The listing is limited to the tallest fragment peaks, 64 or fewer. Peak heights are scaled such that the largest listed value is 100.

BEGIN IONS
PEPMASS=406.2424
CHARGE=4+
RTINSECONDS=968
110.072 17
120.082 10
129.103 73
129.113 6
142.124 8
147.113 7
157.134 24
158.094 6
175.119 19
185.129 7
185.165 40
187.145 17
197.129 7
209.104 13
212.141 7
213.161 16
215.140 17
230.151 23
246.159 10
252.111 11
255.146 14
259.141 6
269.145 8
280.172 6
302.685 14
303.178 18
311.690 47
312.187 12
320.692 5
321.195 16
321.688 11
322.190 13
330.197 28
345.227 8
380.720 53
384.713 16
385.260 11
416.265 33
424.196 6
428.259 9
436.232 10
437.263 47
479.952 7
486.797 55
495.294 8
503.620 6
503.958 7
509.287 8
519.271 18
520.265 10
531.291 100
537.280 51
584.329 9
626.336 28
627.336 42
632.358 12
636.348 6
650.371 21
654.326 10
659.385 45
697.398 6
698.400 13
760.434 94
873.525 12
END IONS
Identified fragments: 175.119 y1, 246.159 y2, 345.227 y3, 416.265 y4, 531.291 y5, 659.385 y6, 330.197 y6(2+), 760.434 y7, 380.720 y7(2+), 873.525 y8, 437.263 y8(2+), 486.797 y9(2+), 479.952 y13(3+), 503.620 y14(3+), 185.129 b2, 322.190 b3, 436.232 b4, 537.280 b5, 269.145 b5(2+), 650.371 b6, 158.094 y1-17, 321.195 y6-18(2+), 321.688 y6-17(2+), 428.259 y8-18(2+), 519.271 b5-18, 632.358 b6-18, 157.134 a2, 509.287 a5, 185.165 int. LV-28, 187.145 int. TL-28, 197.129 int. TL-18, 209.104 int. AH, 212.141 int. TK-18, 213.161 int. LV, 215.140 int. TL, 230.151 int. TK, 252.111 int. HN, 424.196 int. AHNT, 110.072 imm(H), 129.113 imm(R), 503.958 y14(3+) 13C
Top candidate: LAHNTLVITKDAVAR (99%)
Modified residues: none | Monoisotopic mass: 1620.9311 Da | Precursor error: +5.8 ppm | Share of listed intensity explained: 71% | Cleavages seen: 14 of 14 | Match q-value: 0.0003 | Source protein: Large ribosomal subunit protein uL4 (rplD, A0A1M6G7V7) | Position in protein: 187-201 | Specificity: one end was not made by the enzyme | Residues the ladder does not order: none

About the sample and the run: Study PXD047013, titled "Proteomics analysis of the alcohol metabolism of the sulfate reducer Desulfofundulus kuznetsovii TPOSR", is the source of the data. Sample organism: Desulfofundulus sp. TPOSR. Recorded for this sample: strain: TPOSR (DSM 110707); genome: GCF_011393055.1; material: cells; treatment: lactate (20 mM) as electron donor; time: mid-exponential phase. The proteins had been digested by trypsin. Instrument and fragmentation method: Orbitrap Exploris 480, HCD.